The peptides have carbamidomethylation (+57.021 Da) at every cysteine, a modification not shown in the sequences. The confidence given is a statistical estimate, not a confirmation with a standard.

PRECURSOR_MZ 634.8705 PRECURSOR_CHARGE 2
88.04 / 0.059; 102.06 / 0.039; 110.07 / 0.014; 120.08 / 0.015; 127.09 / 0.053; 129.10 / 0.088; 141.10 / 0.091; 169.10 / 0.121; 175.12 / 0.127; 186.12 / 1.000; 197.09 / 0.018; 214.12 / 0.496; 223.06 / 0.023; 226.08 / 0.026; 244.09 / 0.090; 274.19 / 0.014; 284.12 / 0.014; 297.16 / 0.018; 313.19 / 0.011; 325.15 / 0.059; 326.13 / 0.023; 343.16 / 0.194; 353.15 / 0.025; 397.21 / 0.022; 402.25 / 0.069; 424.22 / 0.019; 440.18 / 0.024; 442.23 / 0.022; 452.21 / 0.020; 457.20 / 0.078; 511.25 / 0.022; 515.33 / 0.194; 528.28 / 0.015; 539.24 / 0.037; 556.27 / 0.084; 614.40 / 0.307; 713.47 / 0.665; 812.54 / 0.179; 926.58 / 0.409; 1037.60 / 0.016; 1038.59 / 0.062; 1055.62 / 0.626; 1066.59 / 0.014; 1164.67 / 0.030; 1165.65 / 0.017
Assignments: {"y1+ +R": 175.12, "y2+ +V": 274.19, "y3+ +Q": 402.25, "y4+ +L": 515.33, "y5+ +V": 614.40, "y6+ +V": 713.47, "y7+ +V": 812.54, "y8+ +N": 926.58, "y9+ +E": 1055.62, "b2+ +NV": 214.12, "b3+ +E": 343.16, "b4+ +N": 457.20, "b5+ +V": 556.27, "y9-NH3+": 1038.59, "b2-NH3+": 197.09, "b3-H2O+": 325.15, "b3-NH3+": 326.13, "b4-NH3+": 440.18, "a2+": 186.12, "a5+": 528.28, "internal-EN-H2O": 226.08, "internal-EN": 244.09, "internal-NVV": 313.19, "internal-VENV": 442.23, "immonium E": 102.06}
Proposed peptide: NVENVVVLQVR
Conf.: 0.99
Modified residues: none
Mass error: +1.3 ppm

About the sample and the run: Sample from Nitrososphaera viennensis EN76. The sample: strain: EN76; material: cells; treatment: copper limitation (TETA chelator); time: 13 days; extract: TRIzol protein extract. Peptides were generated by digestion with trypsin. The experiment used Q Exactive Plus as its mass spectrometer. Processing: isotope clusters collapsed and converted to charge 1; other peaks left as measured.